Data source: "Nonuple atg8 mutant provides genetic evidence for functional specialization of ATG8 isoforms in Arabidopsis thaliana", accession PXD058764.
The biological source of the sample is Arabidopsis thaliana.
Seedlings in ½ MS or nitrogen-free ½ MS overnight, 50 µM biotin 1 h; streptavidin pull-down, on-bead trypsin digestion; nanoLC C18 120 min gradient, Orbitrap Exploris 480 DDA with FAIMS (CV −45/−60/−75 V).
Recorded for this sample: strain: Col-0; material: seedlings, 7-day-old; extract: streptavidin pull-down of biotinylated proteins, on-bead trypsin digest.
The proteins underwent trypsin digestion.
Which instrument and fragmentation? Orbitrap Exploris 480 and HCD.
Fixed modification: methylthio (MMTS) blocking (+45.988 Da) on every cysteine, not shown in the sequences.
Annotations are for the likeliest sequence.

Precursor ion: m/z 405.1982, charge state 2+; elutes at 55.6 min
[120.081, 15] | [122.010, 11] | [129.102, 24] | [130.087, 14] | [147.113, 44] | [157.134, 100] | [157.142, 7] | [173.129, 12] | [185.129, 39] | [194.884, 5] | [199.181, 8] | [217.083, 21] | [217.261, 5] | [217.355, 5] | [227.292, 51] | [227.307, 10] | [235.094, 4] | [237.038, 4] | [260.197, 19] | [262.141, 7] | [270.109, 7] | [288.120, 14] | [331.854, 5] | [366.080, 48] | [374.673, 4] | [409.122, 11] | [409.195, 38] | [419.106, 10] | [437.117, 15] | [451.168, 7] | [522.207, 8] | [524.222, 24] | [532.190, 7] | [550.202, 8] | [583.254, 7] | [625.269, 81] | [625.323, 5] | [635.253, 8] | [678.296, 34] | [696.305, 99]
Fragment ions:
129.10: y1-H2O
130.09: y1-NH3
147.11: y1
157.13: a2
185.13: b2
217.08: TD internal
260.20: y2
270.11: ATD-H2O internal
288.12: ATD internal
366.08: TDC internal
409.20: y3
437.12: ATDC internal
522.21: a5
524.22: y4
532.19: b5-H2O
550.20: b5
625.27: y5
678.30: y6-H2O
696.31: y6
Putative peptide: LATDCLK
Posterior probability: 0.99
Modified residues: only the fixed ones
Molecular formula: C33H60N8O11S2
Precursor error: -0.6 ppm
Intensity explained: 76%
Bond coverage: 6 of 6
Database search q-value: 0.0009
Measured neutral mass: 808.382 Da